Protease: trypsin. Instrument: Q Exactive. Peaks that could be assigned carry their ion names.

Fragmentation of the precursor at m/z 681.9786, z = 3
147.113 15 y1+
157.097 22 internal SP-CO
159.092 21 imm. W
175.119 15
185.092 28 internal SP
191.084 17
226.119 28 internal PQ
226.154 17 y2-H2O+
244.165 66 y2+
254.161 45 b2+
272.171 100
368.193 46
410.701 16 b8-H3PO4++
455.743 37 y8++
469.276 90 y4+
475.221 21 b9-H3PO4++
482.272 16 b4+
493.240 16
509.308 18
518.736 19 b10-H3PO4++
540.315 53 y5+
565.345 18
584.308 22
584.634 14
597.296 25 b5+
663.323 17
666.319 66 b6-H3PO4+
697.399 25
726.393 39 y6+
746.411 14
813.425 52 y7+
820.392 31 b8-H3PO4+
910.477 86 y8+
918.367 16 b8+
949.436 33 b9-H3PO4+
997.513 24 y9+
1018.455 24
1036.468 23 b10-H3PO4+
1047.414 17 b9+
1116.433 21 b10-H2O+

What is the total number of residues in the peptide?
Length: 18 residues.

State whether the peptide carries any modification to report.
Yes. To be listed: phosphorylation on S6.

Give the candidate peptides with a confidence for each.
RPEVDS(ph)PGESPSWAPQPK (confidence 0.99)

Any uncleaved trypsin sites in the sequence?
None present.

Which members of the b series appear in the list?
b2, b4, b5, b8 and b9.

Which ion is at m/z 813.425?
The ion y7+ gives the peak at m/z 813.425; it corresponds to the last 7 residues (SWAPQPK), charge 1+.